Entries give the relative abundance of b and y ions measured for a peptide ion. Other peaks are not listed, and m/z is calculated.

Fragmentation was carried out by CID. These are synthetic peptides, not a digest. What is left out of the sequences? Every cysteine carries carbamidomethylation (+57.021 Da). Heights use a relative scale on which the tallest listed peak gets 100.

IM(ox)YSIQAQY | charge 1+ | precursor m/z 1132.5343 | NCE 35
* 951.460   100.0 b8
* 823.402   59.0 b7
* 752.365   36.0 b6
* 872.415   21.0 y7
* 509.235   19.0 y4
* 624.306   14.0 b5
* 424.190   9.0 b3
* 622.320   9.0 y5
* 511.222   8.0 b4
* 709.352   5.0 y6
* 1019.450   2.0 y8
* 381.177   1.0 y3

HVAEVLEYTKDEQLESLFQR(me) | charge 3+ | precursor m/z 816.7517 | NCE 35
* 1106.560   100.0 y18(2+)
* 793.420   17.0 y6
* 1156.094   15.0 y19(2+)
* 664.378   14.0 y5
* 956.986   13.0 y15(2+)
* 778.409   9.0 b7
* 1006.520   9.0 y16(2+)
* 1071.042   9.0 y17(2+)
* 906.504   8.0 y7
* 900.444   7.0 y14(2+)
* 1278.632   7.0 y10
* 464.262   6.0 y3
* 643.325   6.0 b11(2+)
* 835.923   6.0 y13(2+)
* 941.473   6.0 b8
* 1042.520   6.0 b9
* 649.367   5.0 b6
* 703.867   5.0 y11(2+)
* 771.875   5.0 b13(2+)
* 828.417   5.0 b14(2+)
* 892.939   5.0 b15(2+)
* 1034.563   5.0 y8
* 536.283   4.0 b5
* 577.346   4.0 y4
* 707.846   4.0 b12(2+)
* 754.391   4.0 y12(2+)
* 992.997   4.0 b17(2+)
* 237.135   3.0 b2
* 437.214   3.0 b4
* 936.455   3.0 b16(2+)
* 1130.560   3.0 b19(2+)
* 1163.605   3.0 y9
* 1066.531   2.0 b18(2+)
* 1406.727   1.0 y11

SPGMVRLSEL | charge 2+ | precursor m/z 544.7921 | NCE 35
* 501.276   100.0 y9(2+)
* 479.245   97.0 b9(2+)
* 716.430   84.0 y6
* 371.207   57.0 b7(2+)
* 904.492   54.0 y8
* 617.362   43.0 y5
* 828.440   39.0 b8
* 242.114   24.0 b3
* 373.154   22.0 b4
* 957.482   22.0 b9
* 414.723   19.0 b8(2+)
* 741.408   19.0 b7
* 472.222   17.0 b5
* 628.324   17.0 b6
* 847.471   15.0 y7
* 261.145   14.0 y2
* 461.261   14.0 y4
* 185.092   11.0 b2
* 452.750   7.0 y8(2+)
* 348.177   4.0 y3
* 1001.545   2.0 y9

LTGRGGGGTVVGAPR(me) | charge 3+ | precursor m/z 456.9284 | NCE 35
* 414.246   100.0 y4
* 478.270   68.0 b11(2+)
* 428.735   58.0 b10(2+)
* 513.314   53.0 y5
* 485.283   45.0 b5
* 257.161   18.0 y5(2+)
* 856.464   16.0 b10
* 577.823   11.0 y13(2+)
* 471.262   10.0 y11(2+)
* 357.224   9.0 y3
* 506.780   8.0 b12(2+)
* 757.395   8.0 b9
* 379.201   6.0 b9(2+)
* 300.167   5.0 b7(2+)
* 306.695   5.0 y6(2+)
* 286.187   4.0 y2
* 628.347   4.0 y14(2+)
* 272.160   3.0 b3
* 442.751   3.0 y10(2+)
* 542.305   3.0 b6
* 215.139   2.0 b2
* 612.383   2.0 y6
* 549.312   1.0 y12(2+)
* 599.326   1.0 b7
* 656.347   1.0 b8

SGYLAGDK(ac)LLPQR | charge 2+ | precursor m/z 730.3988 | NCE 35
* 400.230   100.0 y3
* 1060.567   98.0 b10
* 513.314   27.0 y4
* 947.483   25.0 b9
* 968.552   17.0 y8
* 1039.589   9.0 y9
* 492.245   5.0 b5
* 626.398   5.0 y5
* 834.399   4.0 b8
* 796.504   3.0 y6
* 911.531   3.0 y7
* 1285.679   3.0 b12
* 308.124   2.0 b3
* 474.245   2.0 b9(2+)
* 576.840   2.0 y10(2+)
* 664.294   2.0 b7
* 421.208   1.0 b4
* 658.372   1.0 y11(2+)

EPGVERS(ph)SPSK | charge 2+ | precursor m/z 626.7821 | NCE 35
* 513.734   100.0 y9(2+)
* 562.261   23.0 y10(2+)
* 331.198   8.0 y3
* 741.329   7.0 y6
* 418.230   6.0 y4
* 553.729   4.0 b10(2+)
* 835.335   3.0 b7
* 585.228   2.0 y5
* 870.372   2.0 y7
* 227.103   1.0 b2
* 510.213   1.0 b9(2+)
* 922.367   1.0 b8
* 1106.451   1.0 b10

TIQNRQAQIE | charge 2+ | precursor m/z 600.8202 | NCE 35
* 527.294   100.0 b9(2+)
* 940.496   53.0 b8
* 470.752   41.0 b8(2+)
* 493.754   33.0 y8(2+)
* 812.437   22.0 b7
* 261.145   21.0 y2
* 986.501   11.0 y8
* 741.400   9.0 b6
* 858.443   8.0 y7
* 389.203   7.0 y3
* 588.299   7.0 y5
* 613.342   7.0 b5
* 371.204   5.0 b6(2+)
* 744.400   5.0 y6
* 460.240   4.0 y4
* 343.198   3.0 b3
* 1053.580   3.0 b9
* 215.139   2.0 b2
* 372.704   2.0 y6(2+)
* 406.722   2.0 b7(2+)
* 457.241   2.0 b4
* 550.296   2.0 y9(2+)

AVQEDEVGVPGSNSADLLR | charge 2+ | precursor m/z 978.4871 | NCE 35
* 1029.532   100.0 y10
* 927.442   55.0 b9
* 1185.622   13.0 y12
* 828.373   7.0 b8
* 771.352   6.0 b7
* 829.405   3.0 y16(2+)
* 1128.601   3.0 y11
* 1284.691   3.0 y13
* 672.284   2.0 b6
* 893.434   2.0 y17(2+)
* 674.383   1.0 y6
* 788.426   1.0 y7

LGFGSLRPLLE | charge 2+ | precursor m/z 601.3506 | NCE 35
* 527.824   100.0 b10(2+)
* 731.420   69.0 b7
* 471.281   62.0 y4
* 884.520   39.0 y8
* 516.298   33.0 y9(2+)
* 627.382   29.0 y5
* 941.557   24.0 b9
* 740.466   22.0 y6
* 1054.641   20.0 b10
* 827.499   18.0 y7
* 261.145   11.0 y2
* 828.473   8.0 b8
* 544.809   7.0 y10(2+)
* 442.764   6.0 y8(2+)
* 1088.610   6.0 y10
* 462.235   5.0 b5
* 575.319   5.0 b6
* 1031.588   5.0 y9
* 318.181   4.0 b3
* 375.203   4.0 b4
* 414.253   1.0 y7(2+)

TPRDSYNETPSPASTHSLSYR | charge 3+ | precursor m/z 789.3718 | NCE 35
* 651.826   100.0 y12(2+)
* 1064.464   80.0 b9
* 559.783   62.0 y10(2+)
* 1302.644   48.0 y12
* 1118.559   46.0 y10
* 762.389   36.0 y6
* 702.349   35.0 y13(2+)
* 963.417   35.0 b8
* 625.330   25.0 y5
* 950.469   25.0 y8
* 1248.549   20.0 b11
* 863.437   15.0 y7
* 1021.506   15.0 y9
* 1205.591   14.0 y11
* 603.299   12.0 y11(2+)
* 834.374   11.0 b7
* 538.298   9.0 y4
* 720.331   9.0 b6
* 871.392   9.0 b16(2+)
* 475.738   8.0 y8(2+)
* 532.736   8.0 b9(2+)
* 425.214   7.0 y3
* 482.212   7.0 b8(2+)
* 766.871   7.0 y14(2+)
* 971.451   7.0 b18(2+)
* 381.698   6.0 y6(2+)
* 752.339   6.0 b14(2+)
* 914.908   6.0 b17(2+)
* 948.940   6.0 y17(2+)
* 511.257   5.0 y9(2+)
* 624.778   5.0 b11(2+)
* 1096.498   5.0 b20(2+)
* 470.236   4.0 b4
* 581.262   4.0 b10(2+)
* 708.823   4.0 b13(2+)
* 338.182   3.0 y2
* 432.222   3.0 y7(2+)
* 1006.453   3.0 y18(2+)
* 1416.639   3.0 b13
* 417.691   2.0 b7(2+)
* 557.268   2.0 b5
* 673.305   2.0 b12(2+)
* 802.863   2.0 b15(2+)
* 1014.966   2.0 b19(2+)
* 1403.691   2.0 y13
* 1604.719   2.0 b15
* 355.209   1.0 b3
* 823.892   1.0 y15(2+)
* 905.424   1.0 y16(2+)

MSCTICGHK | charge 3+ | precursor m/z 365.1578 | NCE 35
* 481.713   100.0 y8(2+)
* 438.197   11.0 y7(2+)
* 501.224   7.0 y4
* 219.080   2.0 b2
* 251.116   2.0 y4(2+)
* 341.193   2.0 y3
* 480.158   2.0 b4

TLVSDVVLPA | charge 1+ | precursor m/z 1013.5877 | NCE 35
* 827.487   100.0 b8
* 714.403   15.0 b7
* 924.540   8.0 b9
* 799.456   5.0 y8
* 615.335   4.0 b6
* 613.356   2.0 y6